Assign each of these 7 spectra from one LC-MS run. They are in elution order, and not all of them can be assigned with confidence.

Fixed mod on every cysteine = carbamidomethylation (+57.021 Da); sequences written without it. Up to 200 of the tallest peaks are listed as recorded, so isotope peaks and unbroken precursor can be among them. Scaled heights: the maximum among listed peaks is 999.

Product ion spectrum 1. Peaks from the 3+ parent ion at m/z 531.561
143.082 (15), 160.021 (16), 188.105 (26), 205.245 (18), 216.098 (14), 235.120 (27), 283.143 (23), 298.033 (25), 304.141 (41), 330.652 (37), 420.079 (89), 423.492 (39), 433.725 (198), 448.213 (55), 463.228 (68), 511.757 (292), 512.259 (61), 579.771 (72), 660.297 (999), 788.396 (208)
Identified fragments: y4 = 448.213; y6 +PD = 660.297; y6^2 = 330.652; y7 +K = 788.396; y8^2 +H = 463.228; y9^2 +P = 511.757; b2 +NT = 216.098; a2 = 188.105; internal-PH = 235.120; y9^2 iso1 = 512.259
Best candidate: NTSTS[Phospho]PHKPDEGSR
Reliability: tentative
Lower-ranked matches: NTS[Phospho]TSPHKPDEGSR (speculative); NTST[Phospho]SPHKPDEGSR (speculative)
Positional isomers that this scan does not fully resolve.
From protein: Transcription factor SOX-6 (Sox6, P40645)
Residues: 94-107
Protein's organism: Mus musculus

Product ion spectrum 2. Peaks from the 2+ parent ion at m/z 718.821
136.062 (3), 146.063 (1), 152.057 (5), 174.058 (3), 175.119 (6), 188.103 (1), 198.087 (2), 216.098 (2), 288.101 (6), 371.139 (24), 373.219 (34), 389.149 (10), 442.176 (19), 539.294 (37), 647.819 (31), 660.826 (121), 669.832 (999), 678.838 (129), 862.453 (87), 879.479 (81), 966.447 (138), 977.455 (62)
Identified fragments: y1 +R = 175.119; y3 +PT = 373.219; y8 = 977.455; b1 +[Acetyl]-M = 174.058; b2 +N = 288.101; b3 +T = 389.149; y5-98 = 539.294; y8-98 = 879.479; b3-18 = 371.139; b4-18 = 442.176; b9-98 = 966.447; a1 = 146.063; prec-98^2 = 669.832; internal-NT-28 = 188.103; internal-NT-18 = 198.087; internal-NT = 216.098
Best candidate: [Acetyl]-MNTAPSRPS[Phospho]PTR
Reliability: fair
Lower-ranked matches: [Acetyl]-MNTAPS[Phospho]RPSPTR (speculative)
Positional isomers that this scan does not fully resolve.
From protein: Nuclear receptor coactivator 5 (Ncoa5, Q91W39)
Residues: 1-12
Protein's organism: Mus musculus

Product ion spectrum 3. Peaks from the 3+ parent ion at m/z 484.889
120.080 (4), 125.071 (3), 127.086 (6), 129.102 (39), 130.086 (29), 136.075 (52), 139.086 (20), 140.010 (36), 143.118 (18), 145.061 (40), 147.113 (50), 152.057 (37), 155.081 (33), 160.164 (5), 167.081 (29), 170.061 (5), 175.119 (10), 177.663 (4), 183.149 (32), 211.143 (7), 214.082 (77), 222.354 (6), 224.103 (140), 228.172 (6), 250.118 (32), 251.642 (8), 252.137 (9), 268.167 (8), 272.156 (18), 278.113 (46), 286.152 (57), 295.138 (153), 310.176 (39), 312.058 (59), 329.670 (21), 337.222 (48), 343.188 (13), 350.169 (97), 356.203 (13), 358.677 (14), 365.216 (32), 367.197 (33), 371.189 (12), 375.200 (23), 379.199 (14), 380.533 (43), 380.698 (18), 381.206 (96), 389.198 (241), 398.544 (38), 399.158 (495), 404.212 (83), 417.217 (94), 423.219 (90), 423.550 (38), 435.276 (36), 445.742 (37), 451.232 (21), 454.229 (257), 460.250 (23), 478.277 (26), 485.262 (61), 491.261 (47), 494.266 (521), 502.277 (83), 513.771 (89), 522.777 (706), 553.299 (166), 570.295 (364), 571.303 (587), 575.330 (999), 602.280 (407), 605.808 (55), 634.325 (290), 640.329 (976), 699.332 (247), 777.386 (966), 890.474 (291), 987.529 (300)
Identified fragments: y1 +K = 147.113; y2 +Y = 310.176; y3 +G = 367.197; y4 +S = 454.229; y5 +V = 553.299; y6 +S = 640.329; y7 +H = 777.386; y7^2 = 389.198; y8 +L = 890.474; y8^2 = 445.742; y9 +P = 987.529; y9^2 = 494.266; y10^2 +G = 522.777; y11^2 +P = 571.303; y11^3 = 381.206; b2 +SG = 145.061; b3 +S[Phospho] = 312.058; y1-18 = 129.102; y1-17 = 130.086; y3-17 = 350.169; y10-18^2 = 513.771; y12-98^2 = 605.808; y13-98^2 = 634.325; b3-98 = 214.082; b10-98^2 = 451.232; internal-PG-28 = 127.086; internal-PG = 155.081; internal-PL-28 = 183.149; internal-PL = 211.143; internal-PGP = 252.137; internal-GPL = 268.167; internal-PGPL = 365.216; internal-PGPLH = 502.277; imm. Y = 136.075
Best candidate: SGS[Phospho]PGPLHSVSGYK
Reliability: firm
Lower-ranked matches: n/a
Calculated mass: 1451.6446 Da
Bond coverage: 12 of 13
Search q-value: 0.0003
From protein: RNA-binding protein 20 (Rbm20, Q3UQS8)
Residues: 726-739
Protein's organism: Mus musculus

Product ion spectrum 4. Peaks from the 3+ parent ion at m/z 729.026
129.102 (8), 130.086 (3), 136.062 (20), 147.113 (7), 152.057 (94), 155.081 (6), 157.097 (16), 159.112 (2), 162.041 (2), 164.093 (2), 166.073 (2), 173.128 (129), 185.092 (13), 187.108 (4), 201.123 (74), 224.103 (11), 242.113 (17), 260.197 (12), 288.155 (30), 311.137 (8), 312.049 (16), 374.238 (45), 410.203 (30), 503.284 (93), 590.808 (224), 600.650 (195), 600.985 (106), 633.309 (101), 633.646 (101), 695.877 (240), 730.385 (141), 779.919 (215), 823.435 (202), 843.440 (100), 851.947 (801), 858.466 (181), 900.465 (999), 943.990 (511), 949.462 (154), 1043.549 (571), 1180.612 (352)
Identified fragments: y1 +K = 147.113; y2 +L = 260.197; y3 +N = 374.238; y4 +E = 503.284; y8 = 858.466; y10 +GQ = 1043.549; y11 +H = 1180.612; y11^2 = 590.808; y13^2 +PI = 695.877; y18^2 = 949.462; y18^3 = 633.309; b2 +TV = 201.123; b3 +S = 288.155; y1-18 = 129.102; y1-17 = 130.086; y15-98^2 = 779.919; y16-98^2 = 823.435; y17-98^2 = 851.947; y18-98^2 = 900.465; y19-98^2 = 943.990; a2 = 173.128; internal-PG = 155.081; internal-SP-28 = 157.097; internal-VS-28 = 159.112; internal-SP = 185.092; internal-VS = 187.108; internal-SPG-18 = 224.103; internal-SPG = 242.113; y18^3 iso1 = 633.646
Best candidate: TVSPGSVS[Phospho]PIHGQGQAVENLK
Reliability: good
Lower-ranked matches: n/a
Calculated mass: 2184.0576 Da
Bond coverage: 10 of 20

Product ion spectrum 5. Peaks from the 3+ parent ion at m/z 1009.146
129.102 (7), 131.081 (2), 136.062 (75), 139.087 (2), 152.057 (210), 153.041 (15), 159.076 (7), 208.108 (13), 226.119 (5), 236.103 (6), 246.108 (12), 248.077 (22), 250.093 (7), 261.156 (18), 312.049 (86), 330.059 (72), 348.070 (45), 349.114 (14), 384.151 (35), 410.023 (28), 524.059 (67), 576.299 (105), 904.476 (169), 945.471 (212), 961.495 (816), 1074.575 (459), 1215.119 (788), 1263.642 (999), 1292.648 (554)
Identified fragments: y2 +NK = 261.156; y2^2 = 131.081; y5 +SDL = 576.299; y8 +SLQ = 904.476; y9 +G = 961.495; y10 +L = 1074.575; y12 +SM = 1292.648; y18^2 = 945.471; y24^2 = 1215.119; y25^2 +P = 1263.642; b2 +TG = 159.076; b3 +S = 246.108; y1-18 = 129.102
Best candidate: TGSSS[Phospho]PPGGLSKPGSQLDSMLGSLQSDLNK
Reliability: tentative
Lower-ranked matches: TGSS[Phospho]SPPGGLSKPGSQLDSMLGSLQSDLNK (speculative)
Positional isomers that this scan does not fully resolve.

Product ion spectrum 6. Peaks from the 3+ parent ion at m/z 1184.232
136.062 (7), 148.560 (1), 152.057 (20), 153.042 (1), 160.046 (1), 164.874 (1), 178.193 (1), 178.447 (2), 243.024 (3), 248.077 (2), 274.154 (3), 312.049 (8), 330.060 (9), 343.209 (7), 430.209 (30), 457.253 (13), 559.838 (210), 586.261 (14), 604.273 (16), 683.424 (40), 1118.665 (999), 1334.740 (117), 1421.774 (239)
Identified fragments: y3 +PAR = 343.209; y4 +N = 457.253; y6 +II = 683.424; y10 = 1118.665; y10^2 = 559.838; y12 +SE = 1334.740; y13 +S = 1421.774; b6 = 604.273; b6-18 = 586.261; internal-PGFQ = 430.209
Best candidate: SSPGFQPTTMEGS[Phospho]PTGSSSLLSSEPPQIIINPAR
Reliability: speculative
Lower-ranked matches: SSPGFQPTTMEGSPTGSSS[Phospho]LLSSEPPQIIINPAR (speculative); SSPGFQPTTMEGSPTGSS[Phospho]SLLSSEPPQIIINPAR (speculative); SSPGFQPTTMEGSPTGS[Phospho]SSLLSSEPPQIIINPAR (speculative)
Positional isomers that this scan does not fully resolve.

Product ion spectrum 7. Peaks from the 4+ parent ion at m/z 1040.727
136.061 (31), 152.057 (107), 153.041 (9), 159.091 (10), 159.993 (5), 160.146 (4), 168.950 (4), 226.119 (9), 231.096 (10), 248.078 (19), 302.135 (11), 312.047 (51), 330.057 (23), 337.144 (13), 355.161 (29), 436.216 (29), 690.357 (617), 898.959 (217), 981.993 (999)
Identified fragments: y6 = 690.357; y16^2 = 898.959; b2 +TE = 231.096; b3 +A = 302.135; y18-98^2 = 981.993; internal-PQ = 226.119; internal-PQE = 355.161; imm. W = 159.091
Best candidate: TEAPAPAS[Phospho]TIPQESWPGPTTPS[Phospho]PTSRPPWAVDPAFAER
Reliability: speculative
Lower-ranked matches: TEAPAPASTIPQES[Phospho]WPGPTTPS[Phospho]PTSRPPWAVDPAFAER (speculative); TEAPAPASTIPQESWPGPTT[Phospho]PS[Phospho]PTSRPPWAVDPAFAER (speculative); TEAPAPAST[Phospho]IPQESWPGPTTPS[Phospho]PTSRPPWAVDPAFAER (speculative)
Positional isomers that this scan does not fully resolve.

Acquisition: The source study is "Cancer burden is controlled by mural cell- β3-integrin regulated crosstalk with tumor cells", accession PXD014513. The sample was taken from Mus musculus. Lysis in 8 M urea, dilution to 2 M with HEPES, trypsin digestion, Oasis-HLB desalting, TiO2 phosphopeptide enrichment; LC-MS/MS on Q Exactive Plus. Sample conditions: extract: TiO2 phosphopeptide enrichment. Proteins were cut into peptides with trypsin. Acquisition instrument: Q Exactive Plus.